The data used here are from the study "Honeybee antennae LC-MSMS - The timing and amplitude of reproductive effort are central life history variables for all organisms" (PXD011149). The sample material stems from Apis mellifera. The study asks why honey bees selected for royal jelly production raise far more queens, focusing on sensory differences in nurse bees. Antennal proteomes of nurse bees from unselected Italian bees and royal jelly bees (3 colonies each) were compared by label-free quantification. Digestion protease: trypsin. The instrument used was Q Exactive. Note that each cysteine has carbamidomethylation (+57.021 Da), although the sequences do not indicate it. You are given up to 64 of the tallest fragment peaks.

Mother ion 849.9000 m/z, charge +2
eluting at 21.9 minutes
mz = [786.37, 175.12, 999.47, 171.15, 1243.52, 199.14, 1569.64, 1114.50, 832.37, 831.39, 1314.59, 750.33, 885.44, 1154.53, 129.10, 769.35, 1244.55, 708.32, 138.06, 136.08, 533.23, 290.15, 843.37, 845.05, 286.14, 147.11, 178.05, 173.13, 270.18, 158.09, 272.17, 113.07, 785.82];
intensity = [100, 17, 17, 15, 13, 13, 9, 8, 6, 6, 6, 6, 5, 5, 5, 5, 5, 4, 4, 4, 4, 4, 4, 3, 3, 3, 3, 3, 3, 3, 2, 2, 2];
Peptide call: VVADAEDNVPGVNEDR, secure, 99%
Modified residues: none
Formula: C69H111N21O29
Calculated mass: 1697.7857 Da
Precursor mass error: -0.1 ppm
Intensity explained: 69%
Bond coverage: 10 of 15
Species: Apis mellifera
Order taken from the database: A5-E6, P10-V12, N13-E14
Marked peaks:
  158.09 y1-17
  171.15 a2
  175.12 y1
  199.14 b2
  270.18 b3
  286.14 internal VAD
  290.15 y2
  533.23 y4
  769.35 y7-17
  786.37 y7
  885.44 y8
  999.47 y9
  1114.50 y10
  1314.59 y12